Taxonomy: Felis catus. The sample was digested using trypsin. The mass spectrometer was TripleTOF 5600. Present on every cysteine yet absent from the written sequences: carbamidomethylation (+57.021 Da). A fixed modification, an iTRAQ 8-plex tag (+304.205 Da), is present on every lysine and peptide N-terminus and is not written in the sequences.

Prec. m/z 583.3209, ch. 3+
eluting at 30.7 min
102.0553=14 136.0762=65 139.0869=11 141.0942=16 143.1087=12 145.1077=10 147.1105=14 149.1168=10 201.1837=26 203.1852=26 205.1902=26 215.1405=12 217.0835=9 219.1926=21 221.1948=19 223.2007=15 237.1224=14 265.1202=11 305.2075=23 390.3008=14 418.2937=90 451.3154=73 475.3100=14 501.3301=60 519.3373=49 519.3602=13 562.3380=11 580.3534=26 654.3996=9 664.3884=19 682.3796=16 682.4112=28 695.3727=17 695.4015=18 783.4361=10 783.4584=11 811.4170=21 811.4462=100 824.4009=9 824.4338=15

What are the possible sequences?
LTYEIEDEK [firm]

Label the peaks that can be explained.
[(102.06, "Imm-E"), (136.08, "Imm-Y"), (390.30, "a1"), (418.29, "b1"), (451.32, "y1"), (501.33, "b2-H2O"), (519.34, "b2"), (562.34, "y2-H2O"), (580.35, "y2"), (654.40, "a3"), (664.39, "b3-H2O"), (682.41, "b3"), (695.40, "y3"), (811.45, "b4"), (824.43, "y4")]